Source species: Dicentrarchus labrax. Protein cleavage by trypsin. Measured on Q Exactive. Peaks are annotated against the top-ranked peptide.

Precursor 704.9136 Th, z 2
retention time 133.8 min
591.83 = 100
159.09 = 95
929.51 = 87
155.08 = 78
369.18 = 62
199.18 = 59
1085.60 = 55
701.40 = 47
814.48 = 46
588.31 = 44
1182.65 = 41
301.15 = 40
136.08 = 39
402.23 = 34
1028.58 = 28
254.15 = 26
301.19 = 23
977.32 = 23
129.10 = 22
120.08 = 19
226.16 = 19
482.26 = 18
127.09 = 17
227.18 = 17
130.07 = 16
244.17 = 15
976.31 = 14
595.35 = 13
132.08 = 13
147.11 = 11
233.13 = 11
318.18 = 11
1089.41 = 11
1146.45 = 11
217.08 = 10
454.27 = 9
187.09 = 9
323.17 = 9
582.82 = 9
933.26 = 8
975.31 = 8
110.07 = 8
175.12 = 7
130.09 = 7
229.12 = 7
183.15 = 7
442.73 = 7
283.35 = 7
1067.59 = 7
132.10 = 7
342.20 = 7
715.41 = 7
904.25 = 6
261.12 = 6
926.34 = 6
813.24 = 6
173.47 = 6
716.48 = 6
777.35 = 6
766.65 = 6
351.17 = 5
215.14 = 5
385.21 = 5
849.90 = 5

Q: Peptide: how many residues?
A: Length: 13 residues.

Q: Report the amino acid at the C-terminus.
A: That is lysine (K).

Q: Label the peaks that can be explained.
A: [(147.11, "y1 +K"), (244.17, "y2 +P"), (301.19, "y3 +G"), (402.23, "y4 +T"), (588.31, "y5 +W"), (701.40, "y6 +L"), (814.48, "y7 +I"), (929.51, "y8 +D"), (1028.58, "y9 +V"), (1085.60, "y10 +G"), (1182.65, "y11 +P"), (591.83, "y11^2"), (227.18, "b2 +LL"), (595.35, "b6"), (129.10, "y1-H2O"), (130.09, "y1-NH3"), (226.16, "y2-H2O"), (385.21, "y4-NH3"), (1067.59, "y10-H2O"), (582.82, "y11-H2O^2"), (199.18, "a2"), (127.09, "int. PG-CO"), (155.08, "int. PG"), (229.12, "int. DI"), (254.15, "int. PGV"), (342.20, "int. DIL"), (369.18, "int. PGVD"), (482.26, "int. PGVDI"), (159.09, "imm W")]

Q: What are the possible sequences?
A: LLPGVDILWTGPK
Confidence in the match: 0.99